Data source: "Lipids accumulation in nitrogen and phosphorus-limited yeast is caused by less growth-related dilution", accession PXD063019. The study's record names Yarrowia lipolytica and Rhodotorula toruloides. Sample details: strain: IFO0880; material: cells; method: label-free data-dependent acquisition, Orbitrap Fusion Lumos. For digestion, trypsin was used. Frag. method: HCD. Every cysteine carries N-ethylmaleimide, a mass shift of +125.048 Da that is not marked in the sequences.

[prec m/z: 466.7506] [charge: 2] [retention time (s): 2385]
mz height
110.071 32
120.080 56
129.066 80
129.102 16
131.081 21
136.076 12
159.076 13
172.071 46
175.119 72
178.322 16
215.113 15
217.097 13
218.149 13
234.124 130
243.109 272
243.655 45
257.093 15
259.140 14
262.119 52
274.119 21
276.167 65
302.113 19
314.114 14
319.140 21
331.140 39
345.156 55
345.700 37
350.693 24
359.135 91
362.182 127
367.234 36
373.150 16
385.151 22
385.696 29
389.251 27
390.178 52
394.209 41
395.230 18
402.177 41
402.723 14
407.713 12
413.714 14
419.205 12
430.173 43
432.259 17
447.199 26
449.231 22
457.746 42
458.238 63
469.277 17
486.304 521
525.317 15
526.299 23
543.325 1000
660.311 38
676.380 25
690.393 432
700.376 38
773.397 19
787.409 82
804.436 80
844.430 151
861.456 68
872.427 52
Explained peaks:
- y5, 543.325
- y4, 486.304
- y6, 690.393
- b3, 243.109
- y8-NH3, 844.430
- int NF-CO, 234.124
- a4, 362.182
- y7-NH3, 787.409
- b2, 129.066
- y7, 804.436
- y1, 175.119
- y8, 861.456
- y2, 276.167
- parent-NH3 2+, 458.238
- imm(F), 120.080
- int NF, 262.119
- b4, 390.178
- int GN, 172.071
- y4 2+, 243.655
- b5-NH3, 430.173
- parent-H2O 2+, 457.746
- y7-NH3 2+, 394.209
- y6 2+, 345.700
- y3, 389.251
- b5, 447.199
- y5-NH3, 526.299
- int GNF, 319.140
- y4-NH3, 469.277
- b4-NH3, 373.150
- a3, 215.113
- y5-H2O, 525.317
- y2-NH3, 259.140
- y7 2+, 402.723
- a5, 419.205
Putative peptide: AGNFGPLTR (prob. 0.99)
Modifications: none
Chemical formula: C41H65N13O12
Monoisotopic mass: 931.4876 Da
Precursor error: -1.0 ppm
Intensity explained: 83%
Cleavages seen: 8 of 8
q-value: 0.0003
Measured neutral mass: 931.487 Da